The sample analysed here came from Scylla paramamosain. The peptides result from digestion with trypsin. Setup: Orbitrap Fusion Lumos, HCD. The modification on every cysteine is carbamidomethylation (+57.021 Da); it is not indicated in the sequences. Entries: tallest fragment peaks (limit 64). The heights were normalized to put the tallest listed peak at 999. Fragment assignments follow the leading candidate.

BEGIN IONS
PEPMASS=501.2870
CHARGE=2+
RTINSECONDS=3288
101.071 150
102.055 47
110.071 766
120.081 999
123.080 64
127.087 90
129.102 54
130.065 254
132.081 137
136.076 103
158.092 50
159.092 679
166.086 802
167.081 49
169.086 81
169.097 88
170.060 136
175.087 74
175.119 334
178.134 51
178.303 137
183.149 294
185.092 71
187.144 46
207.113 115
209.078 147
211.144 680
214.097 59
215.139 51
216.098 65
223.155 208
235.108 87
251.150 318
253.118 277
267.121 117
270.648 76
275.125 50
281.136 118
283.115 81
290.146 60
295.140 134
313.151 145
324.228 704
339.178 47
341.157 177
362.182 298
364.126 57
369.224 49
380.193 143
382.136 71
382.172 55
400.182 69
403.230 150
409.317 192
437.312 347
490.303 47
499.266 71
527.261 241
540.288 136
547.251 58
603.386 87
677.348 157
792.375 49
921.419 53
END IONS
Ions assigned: y1 (166.086), y2 (253.118), b2 (211.144), b3 (324.228), b4 (437.312), y2-H2O (235.108), y5-H2O (547.251), b6-H2O (603.386), a2 (183.149), a4 (409.317), internal PSQ-H2O (295.140), internal PSQ (313.151), internal PSQS (400.182), imm Q (101.071), imm F (120.081)
Likeliest peptide: IPIIPSQSF
Probability: 0.99
Modified residues: none | Molecular formula: C48H76N10O13 | Measured neutral mass: 1000.559 Da | Termini: one end was not made by the enzyme | Order taken from the database: I1-P2, P5-Q7